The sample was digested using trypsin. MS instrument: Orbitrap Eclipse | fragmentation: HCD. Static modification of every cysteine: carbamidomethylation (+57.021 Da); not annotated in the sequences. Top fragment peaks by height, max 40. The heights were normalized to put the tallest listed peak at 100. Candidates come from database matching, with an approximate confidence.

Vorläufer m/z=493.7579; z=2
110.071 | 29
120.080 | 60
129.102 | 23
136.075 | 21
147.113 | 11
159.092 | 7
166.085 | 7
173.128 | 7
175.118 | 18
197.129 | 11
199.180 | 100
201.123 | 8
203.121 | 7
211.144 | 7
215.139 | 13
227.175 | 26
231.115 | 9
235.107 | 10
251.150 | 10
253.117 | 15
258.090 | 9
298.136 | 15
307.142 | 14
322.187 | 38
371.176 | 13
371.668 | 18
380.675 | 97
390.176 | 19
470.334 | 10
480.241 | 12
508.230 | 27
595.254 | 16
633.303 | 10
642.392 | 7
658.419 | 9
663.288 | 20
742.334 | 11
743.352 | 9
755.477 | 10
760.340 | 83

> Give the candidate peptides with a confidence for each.
LLPCLHSF
Conf.: secure

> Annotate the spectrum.
110.071 immonium H, 120.080 immonium F, 166.085 y1, 199.180 a2, 211.144 int LP, 227.175 b2, 235.107 y2-H2O, 251.150 int LH, 253.117 y2, 258.090 int PC, 371.176 int LPC, 371.668 y6-H2O^2, 380.675 y6^2, 390.176 y3, 508.230 int PCLH, 663.288 y5, 742.334 y6-H2O, 760.340 y6

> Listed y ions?
y1, y2, y3, y5 and y6.

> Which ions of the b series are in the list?
b2.

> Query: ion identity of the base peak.
m/z 199.180 is assigned as a2, that is, the first 2 residues (LL), charge 1+, minus CO.